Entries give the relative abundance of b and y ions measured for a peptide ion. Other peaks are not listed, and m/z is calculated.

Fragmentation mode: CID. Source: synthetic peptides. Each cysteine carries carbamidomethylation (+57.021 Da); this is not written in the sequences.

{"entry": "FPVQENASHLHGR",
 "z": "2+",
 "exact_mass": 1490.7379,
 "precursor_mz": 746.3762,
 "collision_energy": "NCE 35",
 "peakList": [[672.842, 100.0, "y12++"], [706.374, 74.2, "y6"], [891.454, 67.7, "y8"], [1148.556, 60.2, "y10"], [624.316, 59.1, "y11++"], [1020.497, 57.0, "y9"], [1123.553, 50.5, "b10"], [369.199, 46.2, "y3"], [482.283, 41.9, "y4"], [619.342, 37.6, "y5"], [1260.612, 37.6, "b11"], [777.411, 36.5, "y7"], [1247.624, 29.0, "y11"], [574.781, 28.0, "y10++"], [715.341, 26.9, "b6"], [1010.469, 26.9, "b9"], [232.140, 12.9, "y2"], [630.810, 11.8, "b11++"], [786.378, 11.8, "b7"], [601.298, 9.7, "b5"], [472.255, 7.5, "b4"], [1317.633, 7.5, "b12"], [873.410, 6.5, "b8"], [344.197, 5.4, "b3"], [389.209, 5.4, "y7++"], [245.128, 4.3, "b2"], [1344.677, 4.3, "y12"], [446.231, 3.2, "y8++"], [510.752, 2.1, "y9++"], [562.280, 1.1, "b10++"], [659.320, 1.1, "b12++"]]}

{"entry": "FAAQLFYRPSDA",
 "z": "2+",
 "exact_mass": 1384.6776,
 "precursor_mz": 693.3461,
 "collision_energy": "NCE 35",
 "peakList": [[648.822, 100.0, "b11++"], [997.525, 41.0, "b8"], [855.400, 36.0, "y7"], [708.331, 23.0, "y6"], [545.268, 22.0, "y5"], [678.361, 22.0, "b6"], [389.167, 21.0, "y4"], [968.484, 15.0, "y8"], [531.293, 13.0, "b5"], [591.309, 13.0, "b10++"], [841.424, 13.0, "b7"], [584.293, 10.0, "y10++"], [619.812, 8.0, "y11++"], [499.266, 5.0, "b8++"], [548.775, 5.0, "y9++"], [1167.579, 5.0, "y10"], [418.208, 4.0, "b4"], [547.793, 4.0, "b9++"], [1096.542, 4.0, "y9"], [219.113, 2.0, "b2"], [290.150, 2.0, "b3"], [354.669, 2.0, "y6++"], [428.203, 2.0, "y7++"], [1238.616, 2.0, "y11"], [292.114, 1.0, "y3"], [484.745, 1.0, "y8++"], [1181.610, 1.0, "b10"]]}

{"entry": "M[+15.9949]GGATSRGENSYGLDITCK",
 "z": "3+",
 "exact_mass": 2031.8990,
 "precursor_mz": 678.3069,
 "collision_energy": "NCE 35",
 "peakList": [[806.408, 100.0, "y7"], [850.899, 78.0, "y15++"], [636.302, 64.6, "y5"], [642.767, 61.0, "b13++"], [614.257, 52.4, "b12++"], [914.928, 51.2, "y17++"], [886.418, 47.6, "y16++"], [800.375, 34.2, "y14++"], [943.904, 34.2, "b18++"], [650.298, 25.6, "y11++"], [749.386, 25.6, "y6"], [969.471, 25.6, "y8"], [521.202, 24.4, "b6"], [532.725, 24.4, "b11++"], [756.823, 21.9, "b15++"], [489.209, 20.7, "b10++"], [408.191, 19.5, "y3"], [585.777, 18.3, "y10++"], [262.086, 15.9, "b3"], [863.368, 14.6, "b9"], [485.239, 13.4, "y8++"], [699.309, 12.2, "b14++"], [333.123, 8.5, "b4"], [813.365, 8.5, "b16++"], [375.197, 7.3, "y6++"], [432.187, 7.3, "b9++"], [434.170, 7.3, "b5"], [528.755, 7.3, "y9++"], [1056.503, 7.3, "y9"], [1064.443, 7.3, "b11"], [307.143, 6.1, "y2"], [205.064, 4.9, "b2"], [403.707, 4.9, "y7++"], [977.411, 4.9, "b10"], [734.325, 3.7, "b8"], [1170.546, 3.7, "y10"], [318.655, 2.4, "y5++"], [339.155, 2.4, "b7++"], [1227.506, 2.4, "b12"], [261.141, 1.2, "y4++"]]}

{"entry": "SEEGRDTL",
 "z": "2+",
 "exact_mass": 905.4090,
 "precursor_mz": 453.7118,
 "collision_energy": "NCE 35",
 "peakList": [[690.342, 100.0, "y6"], [217.082, 52.0, "b2"], [561.299, 31.0, "y5"], [388.164, 17.0, "b7++"], [346.124, 15.0, "b3"], [775.322, 14.0, "b7"], [559.247, 5.0, "b5"], [410.196, 4.0, "y7++"], [674.274, 3.0, "b6"], [132.102, 2.0, "y1"], [233.150, 2.0, "y2"], [337.641, 2.0, "b6++"], [504.278, 2.0, "y4"], [348.177, 1.0, "y3"]]}

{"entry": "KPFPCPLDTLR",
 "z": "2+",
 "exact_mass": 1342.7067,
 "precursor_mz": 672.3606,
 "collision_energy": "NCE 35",
 "peakList": [[971.498, 100.0, "y8"], [486.253, 38.0, "y8++"], [559.787, 34.0, "y9++"], [955.471, 34.0, "b8"], [389.251, 33.0, "y3"], [1118.566, 31.0, "y9"], [714.414, 22.0, "y6"], [608.313, 19.0, "y10++"], [1215.619, 13.0, "y10"], [373.223, 11.0, "b3"], [874.445, 7.0, "y7"], [226.155, 6.0, "b2"], [437.726, 5.0, "y7++"], [630.307, 5.0, "b5"], [1169.602, 4.0, "b10"], [504.278, 2.0, "y4"], [585.305, 2.0, "b10++"], [1056.518, 2.0, "b9"], [288.203, 1.0, "y2"], [617.362, 1.0, "y5"]]}

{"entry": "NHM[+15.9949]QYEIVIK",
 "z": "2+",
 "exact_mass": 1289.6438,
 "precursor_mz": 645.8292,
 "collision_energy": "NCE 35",
 "peakList": [[588.808, 100.0, "y9++"], [1039.549, 100.0, "y8"], [1031.462, 56.0, "b8"], [252.109, 48.0, "b2"], [892.514, 40.0, "y7"], [472.349, 36.0, "y4"], [932.393, 32.0, "b7"], [819.309, 28.0, "b6"], [1144.546, 28.0, "b9"], [260.197, 24.0, "y2"], [359.265, 20.0, "y3"], [516.234, 20.0, "b8++"], [601.392, 20.0, "y5"], [764.455, 20.0, "y6"], [466.700, 16.0, "b7++"], [399.145, 12.0, "b3"], [527.203, 8.0, "b4"], [690.266, 8.0, "b5"], [520.278, 4.0, "y8++"]]}

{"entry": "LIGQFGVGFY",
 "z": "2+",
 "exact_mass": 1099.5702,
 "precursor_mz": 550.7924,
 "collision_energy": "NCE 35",
 "peakList": [[412.255, 100.0, "b4"], [542.261, 79.4, "y5"], [715.414, 79.4, "b7"], [689.329, 75.3, "y6"], [919.504, 74.0, "b9"], [386.171, 60.3, "y3"], [182.081, 41.1, "y1"], [559.324, 15.1, "b5"], [485.239, 13.7, "y4"], [772.435, 9.6, "b8"], [227.175, 6.8, "b2"], [329.150, 6.8, "y2"], [616.345, 6.8, "b6"], [284.197, 2.7, "b3"], [817.388, 1.4, "y7"]]}

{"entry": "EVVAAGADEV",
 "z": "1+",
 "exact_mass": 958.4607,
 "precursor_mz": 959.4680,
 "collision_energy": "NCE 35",
 "peakList": [[842.389, 100.0, "b9"], [632.289, 31.0, "y7"], [561.251, 28.0, "y6"], [713.346, 24.0, "b8"], [598.320, 22.0, "b7"], [731.357, 17.0, "y8"], [470.261, 8.0, "b5"], [527.282, 7.0, "b6"], [399.224, 3.0, "b4"], [490.214, 3.0, "y5"], [830.425, 2.0, "y9"]]}

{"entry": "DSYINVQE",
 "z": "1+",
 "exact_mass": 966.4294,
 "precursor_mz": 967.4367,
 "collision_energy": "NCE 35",
 "peakList": [[692.325, 100.0, "b6"], [820.384, 25.0, "b7"], [489.230, 12.0, "y4"], [593.257, 9.0, "b5"], [602.314, 5.0, "y5"], [479.214, 4.0, "b4"], [765.378, 4.0, "y6"], [366.130, 2.0, "b3"], [375.187, 2.0, "y3"]]}

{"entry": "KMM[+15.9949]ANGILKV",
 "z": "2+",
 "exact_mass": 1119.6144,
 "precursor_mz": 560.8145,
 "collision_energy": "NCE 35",
 "peakList": [[529.371, 100.0, "y5"], [875.448, 85.0, "b8"], [762.364, 33.0, "b7"], [502.275, 21.0, "b9++"], [246.181, 19.0, "y2"], [992.527, 19.0, "y9"], [359.265, 11.0, "y3"], [861.486, 9.0, "y8"], [496.767, 6.0, "y9++"], [714.451, 6.0, "y7"], [1003.543, 4.0, "b9"], [407.178, 3.0, "b3"], [472.349, 3.0, "y4"], [478.215, 3.0, "b4"], [649.280, 3.0, "b6"], [260.143, 2.0, "b2"], [431.247, 2.0, "y8++"], [438.228, 2.0, "b8++"], [592.258, 2.0, "b5"], [643.414, 2.0, "y6"], [325.143, 1.0, "b6++"]]}

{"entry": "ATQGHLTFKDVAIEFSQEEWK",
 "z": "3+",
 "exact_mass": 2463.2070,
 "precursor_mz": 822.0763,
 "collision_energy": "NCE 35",
 "peakList": [[1082.479, 100.0, "y8"], [691.875, 92.0, "b13++"], [804.899, 88.0, "y13++"], [953.436, 81.0, "y7"], [756.396, 71.0, "b14++"], [1066.518, 63.0, "b19++"], [806.368, 60.0, "y6"], [635.333, 43.0, "b12++"], [1195.563, 42.0, "y9"], [1159.558, 27.0, "b20++"], [591.277, 25.0, "y4"], [709.363, 25.0, "b7"], [928.957, 23.0, "y15++"], [937.476, 23.0, "b17++"], [1266.600, 22.0, "y10"], [550.280, 20.0, "b10++"], [599.814, 19.0, "b11++"], [633.804, 19.0, "y10++"], [719.336, 19.0, "y5"], [856.431, 19.0, "b8"], [608.315, 14.0, "b6"], [985.499, 14.0, "y16++"], [1001.997, 14.0, "b18++"], [333.192, 13.0, "y2"], [984.526, 12.0, "b9"], [462.235, 11.0, "y3"], [740.851, 11.0, "y12++"], [873.446, 11.0, "b16++"], [1146.568, 11.0, "y19++"], [541.743, 10.0, "y8++"], [1269.659, 10.0, "b12"], [683.338, 9.0, "y11++"], [492.767, 7.0, "b9++"], [495.231, 7.0, "b5"], [1198.621, 7.0, "b11"], [1054.028, 6.0, "y17++"], [1099.553, 6.0, "b10"], [1382.743, 6.0, "b13"], [598.285, 5.0, "y9++"], [1365.668, 5.0, "y11"], [358.172, 3.0, "b4"], [428.719, 3.0, "b8++"], [878.433, 3.0, "y14++"], [1480.695, 3.0, "y12"], [301.151, 2.0, "b3"], [355.185, 2.0, "b7++"], [403.688, 2.0, "y6++"], [477.222, 2.0, "y7++"], [829.930, 2.0, "b15++"], [1197.092, 2.0, "y20++"]]}

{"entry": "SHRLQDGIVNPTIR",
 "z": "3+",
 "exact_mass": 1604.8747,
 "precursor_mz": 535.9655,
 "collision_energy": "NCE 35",
 "peakList": [[454.241, 100.0, "b8++"], [600.346, 87.0, "y5"], [486.303, 84.0, "y4"], [503.775, 76.0, "b9++"], [560.797, 65.0, "b10++"], [699.415, 65.0, "y6"], [397.699, 33.0, "b7++"], [907.474, 30.0, "b8"], [369.188, 22.0, "b6++"], [691.399, 22.0, "y12++"], [350.211, 12.0, "y6++"], [794.390, 12.0, "b7"], [243.655, 10.0, "y4++"], [311.675, 8.0, "b5++"], [389.251, 8.0, "y3"], [737.369, 8.0, "b6"], [869.520, 8.0, "y8"], [300.677, 7.0, "y5++"], [494.283, 7.0, "b4"], [1006.543, 7.0, "b9"], [225.098, 4.0, "b2"], [716.389, 4.0, "b13++"], [381.199, 3.0, "b3"], [622.342, 3.0, "b5"], [812.499, 3.0, "y7"], [984.547, 3.0, "y9"], [175.119, 2.0, "y1"], [288.203, 2.0, "y2"], [435.264, 2.0, "y8++"], [492.777, 2.0, "y9++"], [609.323, 2.0, "b11++"], [659.847, 2.0, "b12++"], [1120.586, 2.0, "b10"], [613.349, 1.0, "y11++"]]}

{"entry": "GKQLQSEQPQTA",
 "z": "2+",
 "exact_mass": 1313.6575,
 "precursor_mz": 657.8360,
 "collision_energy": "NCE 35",
 "peakList": [[899.458, 100.0, "b8"], [416.214, 63.0, "y4"], [613.312, 40.0, "b11++"], [760.347, 29.0, "y7"], [555.325, 28.0, "b5"], [771.400, 21.0, "b7"], [562.788, 15.0, "b10++"], [544.273, 14.0, "y5"], [1124.569, 10.0, "b10"], [888.406, 8.0, "y8"], [427.266, 7.0, "b4"], [642.357, 5.0, "b6"], [1001.490, 3.0, "y9"], [1129.548, 3.0, "y10"], [314.182, 2.0, "b3"], [498.759, 2.0, "b9++"], [673.315, 2.0, "y6"], [996.511, 2.0, "b9"]]}

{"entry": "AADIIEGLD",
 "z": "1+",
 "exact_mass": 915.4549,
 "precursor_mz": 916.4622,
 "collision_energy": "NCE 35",
 "peakList": [[783.425, 100.0, "b8"], [670.341, 20.0, "b7"], [613.319, 13.0, "b6"], [484.277, 7.0, "b5"], [371.193, 3.0, "b4"], [546.277, 3.0, "y5"], [433.193, 2.0, "y4"]]}